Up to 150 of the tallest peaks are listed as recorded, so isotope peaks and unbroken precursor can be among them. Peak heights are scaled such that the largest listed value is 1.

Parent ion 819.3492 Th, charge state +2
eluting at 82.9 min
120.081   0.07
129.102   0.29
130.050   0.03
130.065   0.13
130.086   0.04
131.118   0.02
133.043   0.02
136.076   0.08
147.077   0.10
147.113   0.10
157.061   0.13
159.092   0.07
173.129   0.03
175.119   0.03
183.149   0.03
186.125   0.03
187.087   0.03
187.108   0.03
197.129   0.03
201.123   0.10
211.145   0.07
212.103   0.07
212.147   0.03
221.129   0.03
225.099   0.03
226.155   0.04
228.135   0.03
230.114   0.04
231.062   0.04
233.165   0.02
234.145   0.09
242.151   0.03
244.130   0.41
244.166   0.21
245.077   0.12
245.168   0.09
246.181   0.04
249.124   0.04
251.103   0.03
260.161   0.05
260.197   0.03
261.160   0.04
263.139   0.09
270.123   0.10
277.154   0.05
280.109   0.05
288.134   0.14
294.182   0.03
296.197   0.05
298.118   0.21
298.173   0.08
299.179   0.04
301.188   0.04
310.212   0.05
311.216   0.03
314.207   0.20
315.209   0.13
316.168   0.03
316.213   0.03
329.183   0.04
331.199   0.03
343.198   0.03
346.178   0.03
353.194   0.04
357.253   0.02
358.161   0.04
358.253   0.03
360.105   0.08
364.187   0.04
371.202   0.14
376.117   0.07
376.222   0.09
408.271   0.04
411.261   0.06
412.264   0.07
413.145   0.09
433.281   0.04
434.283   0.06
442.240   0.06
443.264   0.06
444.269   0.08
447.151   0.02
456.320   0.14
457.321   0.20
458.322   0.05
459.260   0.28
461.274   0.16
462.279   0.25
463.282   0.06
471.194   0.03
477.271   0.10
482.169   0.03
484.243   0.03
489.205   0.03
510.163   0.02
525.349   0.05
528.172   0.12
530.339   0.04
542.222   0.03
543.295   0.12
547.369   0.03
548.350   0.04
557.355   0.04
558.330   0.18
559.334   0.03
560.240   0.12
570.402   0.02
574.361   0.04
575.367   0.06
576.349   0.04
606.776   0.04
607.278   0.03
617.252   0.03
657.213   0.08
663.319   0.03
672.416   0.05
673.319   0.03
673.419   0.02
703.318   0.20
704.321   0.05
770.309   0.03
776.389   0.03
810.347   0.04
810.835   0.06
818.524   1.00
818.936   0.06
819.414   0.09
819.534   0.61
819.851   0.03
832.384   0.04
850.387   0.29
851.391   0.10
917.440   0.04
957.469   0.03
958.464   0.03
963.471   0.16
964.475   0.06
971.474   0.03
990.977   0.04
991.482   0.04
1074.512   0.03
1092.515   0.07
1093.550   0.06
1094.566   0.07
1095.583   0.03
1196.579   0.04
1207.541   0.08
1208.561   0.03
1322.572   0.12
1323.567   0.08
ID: EWDDELFC[+57.0215]TAHSK
Match confidence: 99%
Monoisotopic mass: 1636.6828 Da
Mass error: +0.7 ppm
Share of listed intensity explained: 26%
Cleavages seen: 10 of 12
Protein's organism: Nematostella vectensis
Residues whose order the peaks leave open: E1-W2, C8-T9
Annotation:
- 129.10: y_1-H2O
- 850.39: y_7
- 298.12: b_2-H2O
- 703.32: y_6
- 963.47: y_8
- 288.13: a_2
- 371.20: y_3
- 1322.57: y_11
- 528.17: b_4-H2O
- 147.11: y_1
- 851.39: y_7 M+1
- 413.15: b_3-H2O
- 234.15: y_2
- 657.21: b_5-H2O
- 360.11: int(DDE)
- 1323.57: y_11 M+1
- 1207.54: y_10
- 120.08: imm. F
- 1092.52: y_9
- 159.09: imm. W
- 964.48: y_8 M+1
- 442.24: y_4
- 810.84: parent-NH3++
- 704.32: y_6 M+1
- 353.19: y_3-H2O
- 810.35: parent-H2O++
- 130.09: y_1-NH3
- 358.16: int(DEL)
- 832.38: y_7-H2O
- 1074.51: y_9-H2O
- 133.04: imm. C(cam)

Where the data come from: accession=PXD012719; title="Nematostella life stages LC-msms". Source organism: Nematostella vectensis. Enzyme used for proteolysis: trypsin. Acquisition: HCD on Q Exactive.